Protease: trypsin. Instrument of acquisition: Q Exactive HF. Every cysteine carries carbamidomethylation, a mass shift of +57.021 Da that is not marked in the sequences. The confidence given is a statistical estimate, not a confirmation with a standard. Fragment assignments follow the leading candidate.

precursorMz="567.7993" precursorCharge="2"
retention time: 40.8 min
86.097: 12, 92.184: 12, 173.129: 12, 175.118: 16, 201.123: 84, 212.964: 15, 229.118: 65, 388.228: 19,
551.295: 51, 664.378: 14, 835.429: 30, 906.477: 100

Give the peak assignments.
ion	m/z
y1 +R	175.118
y3 +VN	388.228
y4 +Y	551.295
y5 +L	664.378
y7 +GN	835.429
y8 +A	906.477
b2 +VE	229.118
a2	201.123
immonium L/I	86.097

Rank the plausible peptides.
VEAGNLYVNR (99%)